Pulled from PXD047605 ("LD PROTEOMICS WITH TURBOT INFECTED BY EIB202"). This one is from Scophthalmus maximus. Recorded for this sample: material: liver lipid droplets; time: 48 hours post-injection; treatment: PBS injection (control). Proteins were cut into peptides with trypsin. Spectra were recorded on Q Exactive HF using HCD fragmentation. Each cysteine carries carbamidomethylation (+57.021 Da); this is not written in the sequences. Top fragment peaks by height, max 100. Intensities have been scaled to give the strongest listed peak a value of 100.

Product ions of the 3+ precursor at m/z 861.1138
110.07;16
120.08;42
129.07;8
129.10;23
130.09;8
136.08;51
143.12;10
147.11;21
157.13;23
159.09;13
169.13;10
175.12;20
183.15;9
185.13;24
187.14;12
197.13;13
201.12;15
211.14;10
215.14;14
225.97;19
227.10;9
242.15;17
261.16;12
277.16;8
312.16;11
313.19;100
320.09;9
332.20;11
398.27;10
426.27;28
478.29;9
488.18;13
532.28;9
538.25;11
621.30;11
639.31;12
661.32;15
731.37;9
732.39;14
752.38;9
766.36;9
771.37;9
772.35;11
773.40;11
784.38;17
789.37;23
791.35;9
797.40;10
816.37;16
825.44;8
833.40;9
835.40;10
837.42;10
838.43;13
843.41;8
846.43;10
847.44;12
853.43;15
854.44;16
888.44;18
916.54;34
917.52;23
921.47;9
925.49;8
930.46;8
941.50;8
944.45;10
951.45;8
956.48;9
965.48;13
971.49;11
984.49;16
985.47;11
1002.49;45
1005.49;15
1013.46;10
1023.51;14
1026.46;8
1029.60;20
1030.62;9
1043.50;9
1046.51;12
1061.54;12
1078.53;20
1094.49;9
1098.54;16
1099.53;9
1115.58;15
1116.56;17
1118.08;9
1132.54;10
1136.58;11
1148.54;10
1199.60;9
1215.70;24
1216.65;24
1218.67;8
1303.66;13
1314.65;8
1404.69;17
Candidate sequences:
1. ALQIPEPVDTLTSTINVQEAEANK (prob. 99%)
PTMs: none | Monoisotopic mass: 2580.3283 Da | Explained intensity: 38% | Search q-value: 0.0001 | Order taken from the database: A1-L2, P5-E6, P7-L11, S13-T14, A20-E21
Annotation:
313.19: b(3)
1002.49: y(9)
426.27: b(4)
185.13: b(2)
789.37: y(7)
129.10: y(1)-H2O
157.13: a(2)
147.11: y(1)
1078.53: y(20)++
888.44: y(8)
1404.69: y(13)
984.49: y(9)-H2O
1098.54: y(10)-NH3
661.32: y(6)
1115.58: y(10)
732.39: b(7)-NH3
1303.66: y(12)
965.48: y(18)++
261.16: y(2)
772.35: y(7)-NH3
985.47: y(9)-NH3
312.16: PVD internal
538.25: PEPVD internal
332.20: y(3)
398.27: a(4)
771.37: y(7)-H2O
532.28: y(5)
1199.60: y(11)-NH3
956.48: y(18)-H2O++
130.09: y(1)-NH3